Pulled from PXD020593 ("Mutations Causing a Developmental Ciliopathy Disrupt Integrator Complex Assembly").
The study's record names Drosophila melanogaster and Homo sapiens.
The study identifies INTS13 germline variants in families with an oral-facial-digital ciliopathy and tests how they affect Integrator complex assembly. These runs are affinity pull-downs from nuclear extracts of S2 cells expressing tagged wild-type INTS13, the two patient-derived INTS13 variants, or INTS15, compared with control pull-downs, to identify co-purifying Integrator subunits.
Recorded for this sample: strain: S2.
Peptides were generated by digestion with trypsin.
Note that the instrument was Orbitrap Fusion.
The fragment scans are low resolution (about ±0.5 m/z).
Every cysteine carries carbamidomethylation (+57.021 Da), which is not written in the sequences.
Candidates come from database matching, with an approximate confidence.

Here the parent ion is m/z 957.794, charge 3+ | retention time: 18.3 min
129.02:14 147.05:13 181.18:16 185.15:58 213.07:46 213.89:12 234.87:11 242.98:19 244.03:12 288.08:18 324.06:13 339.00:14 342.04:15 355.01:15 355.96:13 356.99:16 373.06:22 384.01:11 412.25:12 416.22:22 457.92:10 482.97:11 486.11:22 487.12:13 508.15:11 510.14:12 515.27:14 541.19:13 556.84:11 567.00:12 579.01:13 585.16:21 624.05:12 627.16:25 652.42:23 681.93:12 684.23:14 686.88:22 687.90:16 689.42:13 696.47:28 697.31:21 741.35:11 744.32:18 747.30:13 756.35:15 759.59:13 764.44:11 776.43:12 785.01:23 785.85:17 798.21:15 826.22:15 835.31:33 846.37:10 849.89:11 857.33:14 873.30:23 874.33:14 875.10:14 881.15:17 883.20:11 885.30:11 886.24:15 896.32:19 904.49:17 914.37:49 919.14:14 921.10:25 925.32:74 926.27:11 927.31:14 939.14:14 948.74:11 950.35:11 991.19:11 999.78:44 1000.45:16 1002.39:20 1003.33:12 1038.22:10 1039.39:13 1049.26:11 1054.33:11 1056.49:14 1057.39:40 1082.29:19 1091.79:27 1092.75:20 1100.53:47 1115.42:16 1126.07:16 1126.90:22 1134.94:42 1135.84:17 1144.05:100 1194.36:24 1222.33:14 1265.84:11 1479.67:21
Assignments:
288.08,y_2
416.22,y_3
515.27,y_4
744.32,y_7
1002.39,y_9
1115.42,y_10
684.23,y_12(2+)
756.35,y_14(2+)
785.01,y_15(2+)
835.31,y_16(2+)
914.37,y_18(2+)
1057.39,y_21(2+)
1100.53,y_22(2+)
1144.05,y_23(2+)
213.07,b_2
342.04,b_3
486.11,b_5
585.16,b_6
652.42,b_14(2+)
324.06,b_3-18
185.15,a_2
873.30,b_9 or y_8
999.78,y_20(2+) or b_21(2+)
1003.33,y_9 13C
Likeliest peptide: VLESGVSSNGNGTTGSGDHIEEGTAVQLR
Reliability: 99%
PTMs: none
Bond coverage: 17 of 28
Precursor neutral mass: 2870.360 Da
Order taken from the database: V1-L2, S4-G5, N9-N11, G12-T13, S16-G17, D18-H19, G23-A25, L28-R29